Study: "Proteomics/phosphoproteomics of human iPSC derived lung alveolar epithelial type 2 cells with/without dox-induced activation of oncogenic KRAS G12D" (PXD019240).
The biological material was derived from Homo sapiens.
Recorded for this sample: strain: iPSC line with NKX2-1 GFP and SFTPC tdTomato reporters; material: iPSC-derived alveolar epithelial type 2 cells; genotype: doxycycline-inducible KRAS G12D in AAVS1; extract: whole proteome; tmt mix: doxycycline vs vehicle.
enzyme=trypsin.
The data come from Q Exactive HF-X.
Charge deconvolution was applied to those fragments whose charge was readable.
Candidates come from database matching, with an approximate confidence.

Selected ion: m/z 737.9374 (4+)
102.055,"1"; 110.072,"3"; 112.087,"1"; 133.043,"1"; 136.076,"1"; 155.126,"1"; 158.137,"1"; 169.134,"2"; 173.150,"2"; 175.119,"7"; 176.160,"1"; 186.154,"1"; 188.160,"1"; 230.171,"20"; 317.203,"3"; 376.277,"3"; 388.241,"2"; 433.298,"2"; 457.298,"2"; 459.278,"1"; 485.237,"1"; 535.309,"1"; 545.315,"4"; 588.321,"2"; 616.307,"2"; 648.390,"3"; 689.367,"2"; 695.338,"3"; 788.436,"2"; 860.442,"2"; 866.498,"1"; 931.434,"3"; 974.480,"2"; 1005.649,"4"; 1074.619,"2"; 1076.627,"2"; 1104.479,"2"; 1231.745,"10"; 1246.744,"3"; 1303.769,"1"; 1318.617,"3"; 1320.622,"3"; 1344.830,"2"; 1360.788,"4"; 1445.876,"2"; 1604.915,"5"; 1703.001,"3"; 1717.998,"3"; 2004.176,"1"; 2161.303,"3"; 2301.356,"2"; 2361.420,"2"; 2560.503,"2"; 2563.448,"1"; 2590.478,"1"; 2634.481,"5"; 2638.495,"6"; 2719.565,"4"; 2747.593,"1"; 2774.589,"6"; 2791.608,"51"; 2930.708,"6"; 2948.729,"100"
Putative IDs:
1) [TMT6plex]-SAAETVTK[TMT6plex]GGIMLPEK[TMT6plex]SQGK[TMT6plex], confident
Mods: a TMT 6/10/11-plex tag on the N-terminus, a TMT 6/10/11-plex tag on K8, a TMT 6/10/11-plex tag on K16 and a TMT 6/10/11-plex tag on K20 | Molecular formula: C118[13C]16H230N28[15N]4O38S | Mass error: +0.6 ppm | Explained intensity: 56% | Bond coverage: 15 of 19 | Source protein: 10 kDa heat shock protein, mitochondrial (HSPE1, P61604) | Protein positions: 21-40 | Protein's organism: Homo sapiens | Observed mass: 2947.720 Da
Ions assigned: 376.277 (y(1)) | 433.298 (y(2)) | 648.390 (y(4)) | 1005.649 (y(5)) | 1231.745 (y(7)) | 1344.830 (y(8)) | 1703.001 (y(12)) | 2161.303 (y(14)) | 2361.420 (y(16)) | 317.203 (b(1)) | 388.241 (b(2)) | 459.278 (b(3)) | 588.321 (b(4)) | 689.367 (b(5)) | 788.436 (b(6)) | 1246.744 (b(8)) | 1303.769 (b(9)) | 1360.788 (b(10)) | 1604.915 (b(12)) | 1717.998 (b(13)) | 2301.356 (b(16)) | 2948.729 (prec) | 102.055 (imm E) | 230.171 (intact tag)